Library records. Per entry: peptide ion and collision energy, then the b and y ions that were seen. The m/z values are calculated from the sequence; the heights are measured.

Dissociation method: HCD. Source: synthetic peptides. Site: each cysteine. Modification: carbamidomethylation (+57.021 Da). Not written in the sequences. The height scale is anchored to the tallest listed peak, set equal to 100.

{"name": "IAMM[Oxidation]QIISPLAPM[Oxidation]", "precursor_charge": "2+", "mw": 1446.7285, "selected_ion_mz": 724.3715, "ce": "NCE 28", "mz": [166.053,263.106,316.169,334.143,544.280,591.263,631.312,704.347,817.431,904.463,985.539,1001.516,1114.600,1185.637], "intensity": [15,100,1,9,5,6,5,10,6,2,2,2,3,7], "assignment": ["y1+","y2+","b3+","y3+","y5+","b5+","y6+","b6+","b7+","b8+","y9+","b9+","b10+","b11+"]}

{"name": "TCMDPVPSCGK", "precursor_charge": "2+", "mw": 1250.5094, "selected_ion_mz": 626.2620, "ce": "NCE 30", "mz": [147.113,204.134,262.086,364.165,372.689,393.126,451.197,508.153,548.250,575.738,605.206,647.318,704.274,744.371,859.398,990.438], "intensity": [2,3,59,7,2,6,4,15,100,2,2,4,6,67,24,28], "assignment": ["y1+","y2+","b2+","y3+","y7++","b3+","y4+","b4+","y5+","y10++","b5+","y6+","b6+","y7+","y8+","y9+"]}

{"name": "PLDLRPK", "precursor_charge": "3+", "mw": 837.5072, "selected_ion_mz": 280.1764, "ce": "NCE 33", "mz": [147.113,211.144,244.166,257.179,298.182,326.171,400.267,513.351,628.378], "intensity": [21,14,47,7,6,21,38,92,100], "assignment": ["y1+","b2+","y2+","y4++","b5++","b3+","y3+","y4+","y5+"]}

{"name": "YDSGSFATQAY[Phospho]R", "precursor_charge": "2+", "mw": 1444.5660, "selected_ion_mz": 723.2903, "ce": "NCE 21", "mz": [175.119,279.098,366.130,418.149,423.151,489.186,510.183,540.729,584.245,617.244,641.759,657.251,718.292,728.289,789.329,829.336,936.398,957.395,1023.430,1080.451,1167.483,1271.462], "intensity": [11,41,22,15,6,36,22,4,100,25,14,25,100,31,95,6,67,12,31,27,42,5], "assignment": ["y1+","b2+","b3+","y2+","b4+","y3+","b5+","y9++","y10++","y4+","y11++","b6+","y5+","b7+","y6+","b8+","y7+","b9+","y8+","y9+","y10+","b11+"]}

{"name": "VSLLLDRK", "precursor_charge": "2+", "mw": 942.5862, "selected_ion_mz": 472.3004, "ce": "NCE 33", "mz": [147.113,187.108,266.166,300.192,303.214,322.708,379.250,413.276,418.241,422.766,531.325,644.409,757.493,844.525], "intensity": [7,26,2,7,30,13,15,2,22,25,97,100,53,69], "assignment": ["y1+","b2+","y4++","b3+","y2+","y5++","y6++","b4+","y3+","y7++","y4+","y5+","y6+","y7+"]}

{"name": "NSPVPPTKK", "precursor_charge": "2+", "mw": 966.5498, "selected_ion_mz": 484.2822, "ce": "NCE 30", "mz": [147.113,202.082,285.684,299.135,383.745,398.203,427.261,473.308,570.361,669.429,766.482], "intensity": [7,24,14,5,41,3,10,4,100,5,50], "assignment": ["y1+","b2+","y5++","b3+","y7++","b4+","y8++","y4+","y5+","y6+","y7+"]}

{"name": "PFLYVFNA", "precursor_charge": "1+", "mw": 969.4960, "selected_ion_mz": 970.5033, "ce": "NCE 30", "mz": [204.098,245.128,351.166,358.213,521.276,620.344,767.413], "intensity": [3,70,6,100,55,21,7], "assignment": ["y2+","b2+","y3+","b3+","b4+","b5+","b6+"]}

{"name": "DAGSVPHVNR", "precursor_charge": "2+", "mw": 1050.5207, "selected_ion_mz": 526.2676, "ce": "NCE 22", "mz": [175.119,187.071,244.093,289.162,311.675,331.125,361.209,388.230,404.725,430.193,433.236,468.754,525.289,622.342,664.305,721.410,763.373,808.442,865.464], "intensity": [1,3,3,4,12,14,4,2,2,11,16,10,4,100,2,8,3,2,7], "assignment": ["y1+","b2+","b3+","y2+","y5++","b4+","y6++","y3+","y7++","b5+","y8++","y9++","y4+","y5+","b7+","y6+","b8+","y7+","y8+"]}